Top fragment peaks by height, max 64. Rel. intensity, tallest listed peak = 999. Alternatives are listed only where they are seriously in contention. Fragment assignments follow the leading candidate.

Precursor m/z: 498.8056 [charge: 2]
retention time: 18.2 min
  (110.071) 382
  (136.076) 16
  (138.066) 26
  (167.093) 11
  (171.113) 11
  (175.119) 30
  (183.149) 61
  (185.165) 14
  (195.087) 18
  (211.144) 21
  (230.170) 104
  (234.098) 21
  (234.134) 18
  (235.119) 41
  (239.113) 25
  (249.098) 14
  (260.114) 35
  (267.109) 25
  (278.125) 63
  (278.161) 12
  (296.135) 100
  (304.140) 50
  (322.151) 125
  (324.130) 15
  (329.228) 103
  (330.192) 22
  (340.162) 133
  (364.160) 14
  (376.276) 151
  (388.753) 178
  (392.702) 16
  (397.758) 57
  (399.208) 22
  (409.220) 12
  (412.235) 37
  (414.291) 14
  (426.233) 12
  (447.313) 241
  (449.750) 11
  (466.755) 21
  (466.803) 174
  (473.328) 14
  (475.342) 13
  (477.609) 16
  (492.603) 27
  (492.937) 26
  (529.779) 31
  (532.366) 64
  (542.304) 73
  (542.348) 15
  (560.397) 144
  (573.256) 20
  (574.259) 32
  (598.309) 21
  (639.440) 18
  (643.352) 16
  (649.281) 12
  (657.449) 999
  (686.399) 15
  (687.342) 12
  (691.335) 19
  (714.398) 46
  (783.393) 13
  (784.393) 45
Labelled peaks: no ion series assigned
Shortlist: no peptide assigned
Neutral mass: 995.597 Da

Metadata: Sample source (organism): Felis catus. The peptides result from digestion with trypsin. Instrument of acquisition: Orbitrap Fusion Lumos.